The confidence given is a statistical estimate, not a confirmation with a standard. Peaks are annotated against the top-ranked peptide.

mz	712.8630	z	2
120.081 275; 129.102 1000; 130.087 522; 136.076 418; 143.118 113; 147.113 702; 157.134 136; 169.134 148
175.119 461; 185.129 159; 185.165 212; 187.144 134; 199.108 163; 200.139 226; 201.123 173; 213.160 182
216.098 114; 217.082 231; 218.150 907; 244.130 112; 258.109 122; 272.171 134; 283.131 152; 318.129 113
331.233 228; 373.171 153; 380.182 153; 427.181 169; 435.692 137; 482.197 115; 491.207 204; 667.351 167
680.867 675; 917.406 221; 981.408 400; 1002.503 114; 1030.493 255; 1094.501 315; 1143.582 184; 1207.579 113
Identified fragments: 129.102 y1-H2O, 130.087 y1-NH3, 136.076 Imm-Y, 147.113 y1, 157.134 int IA-CO, 185.129 int IA, 200.139 y2-H2O, 201.123 y2-NH3, 218.150 y2, 258.109 int QE, 331.233 y3, 427.181 b6(2+), 482.197 b7-H2O(2+), 491.207 b7(2+), 680.867 parent-CH4SO(2+), 917.406 b7-CH4SO, 981.408 b7, 1030.493 b8-CH4SO, 1094.501 b8, 1143.582 b9-CH4SO, 1207.579 b9
Best candidate: M(+15.99)RQEYEQLIAK (near certain, 99%)
Bond coverage: 5 of 10
Cleavage: one end was not made by the enzyme

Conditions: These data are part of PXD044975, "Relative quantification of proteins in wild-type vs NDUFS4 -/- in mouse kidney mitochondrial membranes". Material from Mus musculus was analysed. Experimental condition: material: kidney mitochondrial membranes; genotype: Ndufs4 knockout (-/-); health: Leigh syndrome model; time: age 4-5 weeks. Proteins were cut into peptides with trypsin. How were the spectra acquired? On Q Exactive HF, using HCD.